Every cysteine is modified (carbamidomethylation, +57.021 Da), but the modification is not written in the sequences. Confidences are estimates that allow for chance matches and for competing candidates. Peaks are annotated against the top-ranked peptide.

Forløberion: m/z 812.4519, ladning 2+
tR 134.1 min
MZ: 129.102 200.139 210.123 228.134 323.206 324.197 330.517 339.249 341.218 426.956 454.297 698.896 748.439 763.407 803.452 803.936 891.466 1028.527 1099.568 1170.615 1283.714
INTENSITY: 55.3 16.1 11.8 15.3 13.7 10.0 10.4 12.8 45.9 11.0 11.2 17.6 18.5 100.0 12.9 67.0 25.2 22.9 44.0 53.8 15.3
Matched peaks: y6 763.407 | y7 891.466 | y8 1028.527 | y9 1099.568 | y10 1170.615 | y12^2+ 698.896 | b2 228.134 | b3 341.218 | b4 454.297 | b2-18 210.123 | b3-18 323.206 | b3-17 324.197 | a2 200.139 | parent-18^2+ 803.452 | parent-17^2+ 803.936
Possible identities:
1) QVLIAAHQPSYQLR, 99%
Modified residues: none | Calculated mass: 1622.8893 Da | Error: -0.0 ppm | Intensity explained: 79% | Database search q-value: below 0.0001

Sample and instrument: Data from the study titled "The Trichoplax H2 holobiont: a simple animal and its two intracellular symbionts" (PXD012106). This sample is of Trichoplax sp. H2 origin. Sample details: material: whole animals. Digestion of the proteins employed trypsin. Instrument: Q Exactive (fragmentation by HCD).